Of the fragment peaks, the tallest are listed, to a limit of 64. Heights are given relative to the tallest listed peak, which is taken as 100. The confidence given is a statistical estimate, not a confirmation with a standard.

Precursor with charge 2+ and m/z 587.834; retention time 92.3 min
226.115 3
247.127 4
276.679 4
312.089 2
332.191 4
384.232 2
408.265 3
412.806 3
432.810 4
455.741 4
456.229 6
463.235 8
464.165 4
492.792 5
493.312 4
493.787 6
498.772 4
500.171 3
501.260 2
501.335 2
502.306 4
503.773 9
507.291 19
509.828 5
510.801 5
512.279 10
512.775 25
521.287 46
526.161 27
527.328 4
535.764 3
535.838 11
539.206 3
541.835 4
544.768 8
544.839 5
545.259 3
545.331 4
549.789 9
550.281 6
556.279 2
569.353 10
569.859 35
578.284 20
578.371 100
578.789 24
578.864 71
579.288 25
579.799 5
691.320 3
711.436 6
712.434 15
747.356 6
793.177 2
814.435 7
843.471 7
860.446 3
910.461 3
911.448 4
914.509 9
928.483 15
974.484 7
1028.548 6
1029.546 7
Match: RLLSLEMANK
Match confidence: 0.90
Modifications: none; Calculated mass: 1173.6540 Da; Backbone bonds with an ion: 4 of 9; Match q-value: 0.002; Source protein: Small ribosomal subunit protein uS15m (MRPS15, P82914); Protein positions: 91-100; Organism: Homo sapiens; Stretches of unproven order: R1-E6
Peak labels:
226.115 3 unassigned
247.127 4 unassigned
276.679 4 unassigned
312.089 2 unassigned
332.191 4 y3
384.232 2 unassigned
408.265 3 unassigned
412.806 3 unassigned
432.810 4 unassigned
455.741 4 unassigned
456.229 6 unassigned
463.235 8 y4
464.165 4 unassigned
492.792 5 unassigned
493.312 4 unassigned
493.787 6 unassigned
498.772 4 unassigned
500.171 3 unassigned
501.260 2 y9-17^2
501.335 2 unassigned
502.306 4 unassigned
503.773 9 unassigned
507.291 19 unassigned
509.828 5 unassigned
510.801 5 unassigned
512.279 10 unassigned
512.775 25 unassigned
521.287 46 unassigned
526.161 27 unassigned
527.328 4 unassigned
535.764 3 unassigned
535.838 11 unassigned
539.206 3 unassigned
541.835 4 unassigned
544.768 8 unassigned
544.839 5 unassigned
545.259 3 unassigned
545.331 4 unassigned
549.789 9 unassigned
550.281 6 unassigned
556.279 2 unassigned
569.353 10 unassigned
569.859 35 unassigned
578.284 20 unassigned
578.371 100 unassigned
578.789 24 unassigned
578.864 71 unassigned
579.288 25 unassigned
579.799 5 unassigned
691.320 3 unassigned
711.436 6 unassigned
712.434 15 b6
747.356 6 unassigned
793.177 2 unassigned
814.435 7 unassigned
843.471 7 b7
860.446 3 unassigned
910.461 3 unassigned
911.448 4 unassigned
914.509 9 b8
928.483 15 unassigned
974.484 7 unassigned
1028.548 6 b9
1029.546 7 b9+i
Probably co-isolated: SLNLRETNLD/2 at m/z 587.81, with 247.13 = y2, 747.36 = y6, 814.44 = b7, 860.45 = y7, 928.48 = b8, 974.48 = y8

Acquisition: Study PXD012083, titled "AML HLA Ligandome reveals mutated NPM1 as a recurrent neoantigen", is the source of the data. The analysed material came from Homo sapiens. Conditions of this sample: material: peripheral blood mononuclear cells; clinical group: acute myeloid leukemia; extract: HLA-bound peptides (immunoprecipitation). The peptides went into the measurement without being digested by a protease. The data were collected using CID fragmentation.